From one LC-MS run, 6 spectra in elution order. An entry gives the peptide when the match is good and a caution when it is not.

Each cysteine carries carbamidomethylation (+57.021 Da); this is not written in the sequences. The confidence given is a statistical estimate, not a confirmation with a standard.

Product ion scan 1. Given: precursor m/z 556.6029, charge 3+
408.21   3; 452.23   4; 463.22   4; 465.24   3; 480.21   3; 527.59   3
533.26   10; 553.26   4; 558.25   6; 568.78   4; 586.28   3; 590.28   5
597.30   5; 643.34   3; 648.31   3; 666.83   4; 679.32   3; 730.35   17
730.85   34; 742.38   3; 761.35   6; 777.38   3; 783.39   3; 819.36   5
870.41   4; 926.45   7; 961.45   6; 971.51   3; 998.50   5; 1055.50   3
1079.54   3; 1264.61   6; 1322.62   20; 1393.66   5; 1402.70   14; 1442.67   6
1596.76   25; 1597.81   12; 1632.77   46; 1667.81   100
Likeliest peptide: AHGAVDRAASAAGAGEEK (confidence 90%)
Matched intensity: 47%
Identified fragments:
* 533.26 = y(5)
* 590.28 = y(6)
* 730.35 = y(16)^2
* 761.35 = b(17)^2
* 961.45 = y(11)
* 1402.70 = y(15)
* 1442.67 = y(16)-17
* 1596.76 = y(17)
* 1667.81 = precursor

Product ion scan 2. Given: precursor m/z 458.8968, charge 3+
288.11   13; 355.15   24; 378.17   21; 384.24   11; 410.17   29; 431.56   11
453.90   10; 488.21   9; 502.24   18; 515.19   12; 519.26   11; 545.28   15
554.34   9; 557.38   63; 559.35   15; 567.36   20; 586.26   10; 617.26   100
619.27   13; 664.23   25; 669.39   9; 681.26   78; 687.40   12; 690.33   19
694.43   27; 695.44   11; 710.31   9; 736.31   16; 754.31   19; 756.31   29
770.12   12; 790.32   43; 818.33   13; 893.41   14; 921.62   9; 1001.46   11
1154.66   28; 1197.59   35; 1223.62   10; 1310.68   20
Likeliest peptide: RM[Oxidation]FDDHVGILR (confidence 60%)
Identified fragments:
* 502.24 = b(4)-64
* 515.19 = internal-FDDH
* 557.38 = y(5)
* 664.23 = b(5)-17
* 681.26 = b(5)
* 694.43 = y(6)
* 818.33 = b(6)

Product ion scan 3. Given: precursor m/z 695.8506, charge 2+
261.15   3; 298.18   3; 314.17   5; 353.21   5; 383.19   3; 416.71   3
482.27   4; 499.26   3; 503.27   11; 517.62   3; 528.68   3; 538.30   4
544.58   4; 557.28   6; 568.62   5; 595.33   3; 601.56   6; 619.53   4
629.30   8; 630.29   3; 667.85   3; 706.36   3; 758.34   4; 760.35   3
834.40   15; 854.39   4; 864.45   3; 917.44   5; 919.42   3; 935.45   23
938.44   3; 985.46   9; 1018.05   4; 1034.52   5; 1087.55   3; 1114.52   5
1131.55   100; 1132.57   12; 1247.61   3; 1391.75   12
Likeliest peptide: MKPVTEMAEINK (confidence 99%)
Matched intensity: 23%
Identified fragments:
* 261.15 = y(2)
* 314.17 = internal-AEI
* 557.28 = y(10)-18^2
* 629.30 = internal-PVTEMA
* 834.40 = y(7)
* 917.44 = y(8)-18
* 935.45 = y(8)
* 1034.52 = y(9)

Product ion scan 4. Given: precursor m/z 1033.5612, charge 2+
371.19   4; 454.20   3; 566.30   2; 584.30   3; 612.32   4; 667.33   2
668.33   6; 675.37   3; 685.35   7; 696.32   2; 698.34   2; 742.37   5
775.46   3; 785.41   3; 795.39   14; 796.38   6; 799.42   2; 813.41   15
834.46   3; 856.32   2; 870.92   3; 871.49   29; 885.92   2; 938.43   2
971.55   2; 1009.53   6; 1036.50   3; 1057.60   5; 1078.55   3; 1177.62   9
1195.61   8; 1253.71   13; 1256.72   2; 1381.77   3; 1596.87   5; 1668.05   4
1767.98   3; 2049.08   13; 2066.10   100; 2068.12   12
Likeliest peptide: GLEVANTGAPVSVPVGTATLGR (confidence 90%)
Matched intensity: 78%
Identified fragments:
* 566.30 = b(6)-18
* 584.30 = b(6)
* 667.33 = b(7)-18
* 668.33 = b(7)-17
* 675.37 = y(7)
* 685.35 = b(7)
* 742.37 = b(8)
* 785.41 = a(9)
* 795.39 = b(9)-18
* 796.38 = b(9)-17
* 813.41 = b(9)
* 834.46 = y(18)^2
* 871.49 = y(9)
* 1009.53 = b(11)
* 1057.60 = y(11)
* 1078.55 = b(12)-18
* 1177.62 = b(13)-18
* 1195.61 = b(13)
* 1253.71 = y(13)
* 1381.77 = y(15)
* 1596.87 = y(17)
* 2066.10 = precursor

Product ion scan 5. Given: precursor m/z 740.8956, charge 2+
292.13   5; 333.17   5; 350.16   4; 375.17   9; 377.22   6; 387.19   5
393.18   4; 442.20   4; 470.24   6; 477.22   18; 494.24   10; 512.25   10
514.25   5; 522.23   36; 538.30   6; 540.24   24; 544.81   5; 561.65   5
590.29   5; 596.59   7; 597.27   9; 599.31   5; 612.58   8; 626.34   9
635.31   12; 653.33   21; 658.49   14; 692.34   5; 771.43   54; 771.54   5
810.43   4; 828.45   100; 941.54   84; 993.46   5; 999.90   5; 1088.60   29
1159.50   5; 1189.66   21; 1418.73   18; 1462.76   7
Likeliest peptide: SGFTFIGPTADVIR (confidence 90%)
Matched intensity: 70%
Identified fragments:
* 292.13 = b(3)
* 377.22 = y(7)-18^2
* 393.18 = b(4)
* 512.25 = a(5)
* 522.23 = b(5)-18
* 540.24 = b(5)
* 544.81 = y(10)^2
* 635.31 = b(6)-18
* 653.33 = b(6)
* 692.34 = b(7)-18
* 771.43 = y(7)
* 810.43 = y(8)-18
* 828.45 = y(8)
* 941.54 = y(9)
* 1088.60 = y(10)
* 1189.66 = y(11)

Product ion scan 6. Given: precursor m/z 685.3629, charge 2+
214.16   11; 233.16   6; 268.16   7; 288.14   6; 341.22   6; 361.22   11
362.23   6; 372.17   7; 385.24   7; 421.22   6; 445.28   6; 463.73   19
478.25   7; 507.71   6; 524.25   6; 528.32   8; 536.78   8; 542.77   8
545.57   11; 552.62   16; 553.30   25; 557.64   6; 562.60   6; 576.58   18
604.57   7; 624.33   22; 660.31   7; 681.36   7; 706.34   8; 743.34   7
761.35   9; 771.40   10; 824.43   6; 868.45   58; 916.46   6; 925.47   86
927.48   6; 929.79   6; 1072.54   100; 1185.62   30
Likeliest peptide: ALLFGPFAGFTTK (confidence 90%)
Matched intensity: 58%
Identified fragments:
* 445.28 = b(4)
* 536.78 = y(10)^2
* 553.30 = y(5)
* 624.33 = y(6)
* 771.40 = y(7)
* 868.45 = y(8)
* 925.47 = y(9)
* 1072.54 = y(10)
* 1185.62 = y(11)

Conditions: Enzymatic digestion was performed using trypsin. Acquired on timsTOF Pro.